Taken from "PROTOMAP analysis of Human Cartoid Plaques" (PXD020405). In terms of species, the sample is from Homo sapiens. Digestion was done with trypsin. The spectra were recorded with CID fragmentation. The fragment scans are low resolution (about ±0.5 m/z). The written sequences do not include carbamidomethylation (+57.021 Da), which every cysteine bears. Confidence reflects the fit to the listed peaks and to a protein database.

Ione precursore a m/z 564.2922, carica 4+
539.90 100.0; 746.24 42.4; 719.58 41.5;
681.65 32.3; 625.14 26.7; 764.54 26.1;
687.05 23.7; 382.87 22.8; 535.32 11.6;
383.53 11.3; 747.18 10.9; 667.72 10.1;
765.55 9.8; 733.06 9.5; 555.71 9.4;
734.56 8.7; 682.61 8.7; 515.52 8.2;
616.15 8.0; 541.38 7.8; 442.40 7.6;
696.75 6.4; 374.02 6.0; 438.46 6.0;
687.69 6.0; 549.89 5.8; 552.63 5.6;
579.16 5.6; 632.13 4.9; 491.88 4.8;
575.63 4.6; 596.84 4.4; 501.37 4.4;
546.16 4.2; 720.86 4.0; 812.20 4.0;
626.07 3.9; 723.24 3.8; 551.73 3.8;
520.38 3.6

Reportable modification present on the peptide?
No, none to report.

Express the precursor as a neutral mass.
2253.140 Da, found by subtracting 1.00728 from the m/z and multiplying the difference by 4.

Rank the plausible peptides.
VPGHEDRVTISGLEPDNKYK
Confidence in the match: 0.99

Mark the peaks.
382.87 -> y6++ | 438.46 -> y3+ | 520.38 -> b5+ | 625.14 -> b12++ | 667.72 -> y5+ or y17+++ | 681.65 -> b13++ | 687.05 -> y18+++ | 746.24 -> b14++ | 764.54 -> y6+ | 765.55 -> y6+ isotope

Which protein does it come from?
Tenascin-X (TNXB, P22105), residues 2349 to 2368.

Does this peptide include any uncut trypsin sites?
It contains 2, located after R7 and K18.